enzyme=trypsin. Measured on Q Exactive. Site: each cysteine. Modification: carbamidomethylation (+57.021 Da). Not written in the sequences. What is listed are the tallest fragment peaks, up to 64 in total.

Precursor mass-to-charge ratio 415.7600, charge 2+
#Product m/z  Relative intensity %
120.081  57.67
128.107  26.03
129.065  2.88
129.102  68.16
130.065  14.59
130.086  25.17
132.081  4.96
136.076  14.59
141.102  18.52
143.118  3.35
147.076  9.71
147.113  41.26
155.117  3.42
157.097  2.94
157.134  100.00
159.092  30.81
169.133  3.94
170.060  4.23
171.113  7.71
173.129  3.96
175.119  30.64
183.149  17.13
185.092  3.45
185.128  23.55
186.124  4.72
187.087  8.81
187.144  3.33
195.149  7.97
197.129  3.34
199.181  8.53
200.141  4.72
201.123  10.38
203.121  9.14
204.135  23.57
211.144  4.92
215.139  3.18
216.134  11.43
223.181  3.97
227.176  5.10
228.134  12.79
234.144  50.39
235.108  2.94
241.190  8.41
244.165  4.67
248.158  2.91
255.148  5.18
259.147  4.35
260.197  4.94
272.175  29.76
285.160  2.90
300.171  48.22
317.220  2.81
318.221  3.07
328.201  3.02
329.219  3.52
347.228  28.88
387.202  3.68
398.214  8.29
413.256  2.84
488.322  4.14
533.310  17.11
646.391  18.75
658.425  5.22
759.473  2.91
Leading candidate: ALLWLSK (confidence 99%)
Elemental formula: C41H67N9O9 | Theoretical neutral mass: 829.5062 Da | Explained intensity: 47% | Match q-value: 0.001
Annotation:
147.113 → y(1) +K
234.144 → y(2) +S
347.228 → y(3) +L
533.310 → y(4) +W
646.391 → y(5) +L
759.473 → y(6) +L
185.128 → b(2) +AL
129.102 → y(1)-H2O
130.086 → y(1)-NH3
216.134 → y(2)-H2O
329.219 → y(3)-H2O
157.134 → a(2)
387.202 → internal WLS
413.256 → internal LLW
159.092 → immonium W